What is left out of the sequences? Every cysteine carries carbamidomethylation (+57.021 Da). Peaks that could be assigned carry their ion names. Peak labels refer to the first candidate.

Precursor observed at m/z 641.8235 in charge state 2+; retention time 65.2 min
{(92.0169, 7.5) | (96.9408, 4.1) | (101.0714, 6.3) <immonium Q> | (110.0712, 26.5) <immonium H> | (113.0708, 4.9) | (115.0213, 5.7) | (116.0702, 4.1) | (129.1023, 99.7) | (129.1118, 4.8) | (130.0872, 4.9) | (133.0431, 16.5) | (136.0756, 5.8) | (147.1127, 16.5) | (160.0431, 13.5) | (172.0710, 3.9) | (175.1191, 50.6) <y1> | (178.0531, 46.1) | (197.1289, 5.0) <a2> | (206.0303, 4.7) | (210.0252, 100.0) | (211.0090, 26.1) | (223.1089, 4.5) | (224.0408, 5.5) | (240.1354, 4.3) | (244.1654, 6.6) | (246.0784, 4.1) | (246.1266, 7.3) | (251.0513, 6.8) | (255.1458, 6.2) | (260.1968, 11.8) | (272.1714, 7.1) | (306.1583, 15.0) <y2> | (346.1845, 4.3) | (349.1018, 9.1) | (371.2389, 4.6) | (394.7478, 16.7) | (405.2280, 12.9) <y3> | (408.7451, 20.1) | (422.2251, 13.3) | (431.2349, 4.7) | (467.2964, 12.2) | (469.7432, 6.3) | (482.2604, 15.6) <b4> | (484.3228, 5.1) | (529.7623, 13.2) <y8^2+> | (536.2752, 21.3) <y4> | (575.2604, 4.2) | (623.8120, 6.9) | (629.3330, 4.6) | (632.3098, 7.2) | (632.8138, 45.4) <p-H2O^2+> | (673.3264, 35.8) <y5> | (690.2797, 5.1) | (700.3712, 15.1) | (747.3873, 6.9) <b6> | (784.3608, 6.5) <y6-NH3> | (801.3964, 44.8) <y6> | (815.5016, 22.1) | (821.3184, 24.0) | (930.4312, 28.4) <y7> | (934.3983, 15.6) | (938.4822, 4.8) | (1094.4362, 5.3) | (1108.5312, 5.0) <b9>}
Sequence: [Gln->pyro-Glu]-QLKEQHMVMR (0.99)
Molecular formula: C54H91N17O15S2
Monoisotopic mass: 1281.6322 Da
Precursor error: +0.2 ppm
Matched intensity: 34%
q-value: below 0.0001
Precursor neutral mass: 1281.632 Da

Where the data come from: The specimen is from Drosophila melanogaster. Experimental condition: material: whole larvae lysate; extract: anti-Myc immunoprecipitation. Peptides were generated by digestion with trypsin. Source instrument: Q Exactive.